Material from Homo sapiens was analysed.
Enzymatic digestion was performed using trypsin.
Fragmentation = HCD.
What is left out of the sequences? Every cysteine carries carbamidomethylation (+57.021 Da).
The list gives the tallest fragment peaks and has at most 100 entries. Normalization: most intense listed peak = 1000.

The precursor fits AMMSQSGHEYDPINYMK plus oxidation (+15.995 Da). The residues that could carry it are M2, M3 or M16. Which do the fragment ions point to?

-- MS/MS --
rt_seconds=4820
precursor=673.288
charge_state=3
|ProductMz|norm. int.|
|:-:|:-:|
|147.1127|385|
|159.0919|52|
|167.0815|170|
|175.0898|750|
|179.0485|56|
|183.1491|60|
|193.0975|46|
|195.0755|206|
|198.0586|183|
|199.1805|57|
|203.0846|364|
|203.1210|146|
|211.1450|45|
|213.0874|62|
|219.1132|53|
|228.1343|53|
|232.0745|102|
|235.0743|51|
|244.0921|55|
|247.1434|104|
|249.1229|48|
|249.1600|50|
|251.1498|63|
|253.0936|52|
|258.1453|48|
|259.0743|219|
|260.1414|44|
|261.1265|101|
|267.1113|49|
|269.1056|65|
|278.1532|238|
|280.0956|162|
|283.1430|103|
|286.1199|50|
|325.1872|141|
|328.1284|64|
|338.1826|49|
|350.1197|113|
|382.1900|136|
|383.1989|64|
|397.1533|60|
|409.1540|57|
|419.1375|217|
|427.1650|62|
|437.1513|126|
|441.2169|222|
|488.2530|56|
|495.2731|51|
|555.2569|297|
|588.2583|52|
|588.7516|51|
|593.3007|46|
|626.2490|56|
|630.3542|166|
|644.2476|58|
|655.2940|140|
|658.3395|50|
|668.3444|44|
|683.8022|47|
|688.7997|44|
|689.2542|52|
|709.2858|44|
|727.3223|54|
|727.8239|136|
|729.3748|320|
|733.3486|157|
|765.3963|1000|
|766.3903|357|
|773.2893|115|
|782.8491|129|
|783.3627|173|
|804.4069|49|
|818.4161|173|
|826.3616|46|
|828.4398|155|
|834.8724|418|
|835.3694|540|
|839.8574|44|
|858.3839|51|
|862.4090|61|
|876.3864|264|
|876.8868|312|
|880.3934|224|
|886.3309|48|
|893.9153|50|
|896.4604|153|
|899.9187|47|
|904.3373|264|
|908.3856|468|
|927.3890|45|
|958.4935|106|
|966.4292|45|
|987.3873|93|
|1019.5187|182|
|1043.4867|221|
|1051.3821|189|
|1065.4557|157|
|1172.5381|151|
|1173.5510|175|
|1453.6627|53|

Site = M3; peptide = AMM(ox)SQSGHEYDPINYMK. What is seen for b(2) at 203.0846 and y(15)(2+) at 908.3856 fits M3 and does not fit M2. A fit to y(4) at 555.2569, y(6) at 765.3963 and y(14)(2+) at 834.8724 is obtained with M3 and not with M16.

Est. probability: 0.99
Assignments: y(1) (147.1127) | y(2) (278.1532) | y(3) (441.2169) | y(4) (555.2569) | y(5) (668.3444) | y(6) (765.3963) | y(6)(2+) (383.1989) | y(8) (1043.4867) | y(9) (1172.5381) | y(10)(2+) (655.2940) | y(11)(2+) (683.8022) | y(12)(2+) (727.3223) | y(14)(2+) (834.8724) | y(15)(2+) (908.3856) | b(2) (203.0846) | b(3) (350.1197) | b(4) (437.1513) | y(2)-H2O (260.1414) | y(2)-NH3 (261.1265) | y(7)-H2O (862.4090) | y(13)-NH3(2+) (782.8491) | y(14)-NH3(2+) (826.3616) | y(15)-CH4SO(2+) (876.3864) | b(3)-CH4SO (286.1199) | b(4)-H2O (419.1375) | a(2) (175.0898) | a(4) (409.1540) | internal PI-CO (183.1491) | internal PI (211.1450) | internal DP (213.0874) | internal IN (228.1343) | internal M(ox)S (235.0743) | internal PIN (325.1872) | internal PINY (488.2530) | y(14)(2+) 13C (835.3694) | y(15)-CH4SO(2+) 13C (876.8868) | y(9) 13C (1173.5510)